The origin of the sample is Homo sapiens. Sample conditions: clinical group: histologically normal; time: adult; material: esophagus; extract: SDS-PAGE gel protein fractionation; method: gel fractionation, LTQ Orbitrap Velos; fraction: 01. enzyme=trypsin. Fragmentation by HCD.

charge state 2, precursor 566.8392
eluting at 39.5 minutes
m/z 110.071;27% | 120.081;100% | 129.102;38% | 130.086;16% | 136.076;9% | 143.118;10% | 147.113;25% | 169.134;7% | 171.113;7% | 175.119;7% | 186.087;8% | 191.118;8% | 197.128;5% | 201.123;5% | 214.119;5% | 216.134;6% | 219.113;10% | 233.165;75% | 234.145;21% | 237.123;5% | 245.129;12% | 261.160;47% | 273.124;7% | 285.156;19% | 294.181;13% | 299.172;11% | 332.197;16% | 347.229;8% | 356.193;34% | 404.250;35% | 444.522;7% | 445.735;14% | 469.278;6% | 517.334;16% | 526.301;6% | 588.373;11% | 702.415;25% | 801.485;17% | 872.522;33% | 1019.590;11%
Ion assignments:
120.08 → Imm-F
233.17 → a2
261.16 → b2
129.10 → y1-H2O
404.25 → y4
356.19 → internal-AVNA
872.52 → y9
147.11 → y1
702.42 → y7
234.15 → y2
285.16 → internal-AVN
801.49 → y8
130.09 → y1-NH3
517.33 → y5
332.20 → b3
588.37 → y6
299.17 → internal-NAI
1019.59 → y10
143.12 → internal-AV-CO
219.11 → internal-FA
191.12 → internal-FA-CO
186.09 → internal-NA
347.23 → y3
171.11 → internal-AV
216.13 → y2-H2O
214.12 → internal-VN
201.12 → internal-IS
Leading candidate: IFAVNAIGISK - 99%
Mods: none
Theoretical neutral mass: 1131.6652 Da
Precursor error: -1.2 ppm
Matched intensity: 83%
Protein's organism: Homo sapiens
Precursor neutral mass: 1131.664 Da
Order not fixed by the main ion series: none